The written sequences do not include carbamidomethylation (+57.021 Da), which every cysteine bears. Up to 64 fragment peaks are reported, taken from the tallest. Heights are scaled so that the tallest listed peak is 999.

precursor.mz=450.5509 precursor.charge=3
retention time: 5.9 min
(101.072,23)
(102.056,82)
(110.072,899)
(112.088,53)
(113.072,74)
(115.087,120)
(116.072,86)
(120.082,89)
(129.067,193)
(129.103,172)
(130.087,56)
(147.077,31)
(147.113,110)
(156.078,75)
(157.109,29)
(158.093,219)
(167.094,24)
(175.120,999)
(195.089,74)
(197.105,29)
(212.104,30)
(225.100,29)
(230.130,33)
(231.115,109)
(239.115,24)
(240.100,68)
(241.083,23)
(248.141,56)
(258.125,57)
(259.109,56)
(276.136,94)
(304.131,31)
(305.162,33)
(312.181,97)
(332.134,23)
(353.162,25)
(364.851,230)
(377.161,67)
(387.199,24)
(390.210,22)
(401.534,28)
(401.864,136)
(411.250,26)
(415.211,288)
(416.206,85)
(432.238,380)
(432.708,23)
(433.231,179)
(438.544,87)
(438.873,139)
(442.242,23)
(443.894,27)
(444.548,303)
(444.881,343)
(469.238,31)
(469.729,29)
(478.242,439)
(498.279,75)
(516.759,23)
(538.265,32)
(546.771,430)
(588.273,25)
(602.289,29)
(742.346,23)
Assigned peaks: Q immonium at 101.07; a1 at 102.06; H immonium at 110.07; R-NH3 immonium at 112.09; y1-H2O at 157.11; y1-NH3 at 158.09; int(HG-CO) at 167.09; y1 at 175.12; int(HG) at 195.09; b2-H2O at 240.10; b2-NH3 at 241.08; y5-H2O²⁺ at 305.16; y2 at 312.18; b6-H2O²⁺ at 353.16; y9³⁺ at 364.85; b3-H2O at 377.16; y3 at 411.25; precursor-H2O³⁺ at 444.55; precursor-NH3³⁺ at 444.88; y8-H2O²⁺ at 469.24; y8-NH3²⁺ at 469.73; y8²⁺ at 478.24; y4 at 498.28; y9-NH3²⁺ at 538.27; y9²⁺ at 546.77; b10²⁺ at 588.27; y10-NH3²⁺ at 602.29; y6 at 742.35
Proposed peptides: {"EQHGRDESVHR": "99%"}
Modified residues: none; Formula: C53H84N22O20; Protein: Probable D-lactate dehydrogenase, mitochondrial (LDHD, Q86WU2); Residues: 52-62; Organism: Homo sapiens

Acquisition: The sample was taken from Homo sapiens. Recorded for this sample: method: Q Exactive, LC-MS/MS. Protein cleavage by trypsin. Fragmentation technique: HCD.